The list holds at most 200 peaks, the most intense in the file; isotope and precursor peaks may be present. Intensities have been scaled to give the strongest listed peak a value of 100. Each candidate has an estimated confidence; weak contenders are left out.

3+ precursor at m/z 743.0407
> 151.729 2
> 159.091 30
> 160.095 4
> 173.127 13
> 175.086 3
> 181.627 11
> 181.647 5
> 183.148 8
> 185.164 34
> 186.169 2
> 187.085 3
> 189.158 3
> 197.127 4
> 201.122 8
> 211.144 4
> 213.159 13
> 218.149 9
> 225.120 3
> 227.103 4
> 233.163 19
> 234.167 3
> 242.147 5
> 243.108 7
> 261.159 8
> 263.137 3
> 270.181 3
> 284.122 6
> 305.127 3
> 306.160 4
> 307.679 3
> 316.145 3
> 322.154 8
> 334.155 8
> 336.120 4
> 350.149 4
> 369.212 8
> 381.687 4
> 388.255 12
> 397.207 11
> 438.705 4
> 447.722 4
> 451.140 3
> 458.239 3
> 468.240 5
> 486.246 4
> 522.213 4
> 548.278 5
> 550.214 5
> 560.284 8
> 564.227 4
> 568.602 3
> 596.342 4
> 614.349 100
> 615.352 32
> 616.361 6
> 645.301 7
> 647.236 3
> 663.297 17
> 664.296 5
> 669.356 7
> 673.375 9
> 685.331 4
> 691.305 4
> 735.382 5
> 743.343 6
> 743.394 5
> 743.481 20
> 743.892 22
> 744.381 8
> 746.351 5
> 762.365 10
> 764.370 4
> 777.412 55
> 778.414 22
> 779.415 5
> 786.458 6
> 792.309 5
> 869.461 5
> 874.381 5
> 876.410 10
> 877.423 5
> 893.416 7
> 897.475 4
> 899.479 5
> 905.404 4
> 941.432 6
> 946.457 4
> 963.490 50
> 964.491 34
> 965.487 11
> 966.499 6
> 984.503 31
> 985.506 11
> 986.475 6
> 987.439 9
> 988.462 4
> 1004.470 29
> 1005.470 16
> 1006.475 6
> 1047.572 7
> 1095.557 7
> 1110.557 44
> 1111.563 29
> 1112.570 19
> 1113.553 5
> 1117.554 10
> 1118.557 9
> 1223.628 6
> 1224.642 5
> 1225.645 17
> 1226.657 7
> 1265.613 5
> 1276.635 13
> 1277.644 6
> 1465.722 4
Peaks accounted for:
218.149: y2 +AK
388.255: y4 +GI
614.349: y6 +PE
307.679: y6^2
777.412: y7 +Y
963.490: y8 +W
1110.557: y9 +F
1223.628: y10 +L
213.159: b2 +VI
270.181: b3 +G
548.278: b5 +YD
663.297: b6 +D
762.365: b7 +V
876.410: b8 +N
1004.470: b9 +Q
1117.554: b10 +L
201.122: y2-NH3
596.342: y6-H2O
946.457: y8-NH3
987.439: b9-NH3
185.164: a2
227.103: int PE
233.163: int LF-CO
242.147: int QL
243.108: int NQ
261.159: int LF
284.122: int PEG
306.160: int FW-CO
322.154: int WY-CO
334.155: int FW
336.120: int GYD
350.149: int WY
397.207: int PEGI
159.091: imm(W)
160.095: imm(W) iso1
186.169: a2 iso1
234.167: int LF-CO iso1
615.352: y6 iso1
616.361: y6 iso2
664.296: b6 iso1
778.414: y7 iso1
779.415: y7 iso2
964.491: y8 iso1
965.487: y8 iso2
1005.470: b9 iso1
1006.475: b9 iso2
1111.563: y9 iso1
1112.570: y9 iso2
1118.557: b10 iso1
1224.642: y10 iso1
Peptide: VIGYDDVNQLFWYPEGIAK, 99%
Modified residues: none | Mass error: +0.2 ppm | Matched intensity: 65% | Bond coverage: 13 of 18 | From protein: 1,3-beta-glucan synthase component GSC2 (GSC2, P40989) | Position in protein: 406-424 | Organism: Saccharomyces cerevisiae | Neutral mass: 2226.100 Da | Order not shown by the fragments: V1-I2, Y4-D5, P14-E15, G16-I17, A18-K19

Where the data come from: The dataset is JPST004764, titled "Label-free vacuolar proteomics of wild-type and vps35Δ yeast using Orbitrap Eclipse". The sample analysed here came from Saccharomyces cerevisiae. Sample details: strain: BY4741; material: isolated vacuoles; genotype: vps35 deletion; time: stationary phase. The digest was prepared with trypsin. Precursors were fragmented using HCD; instrument: Orbitrap Eclipse.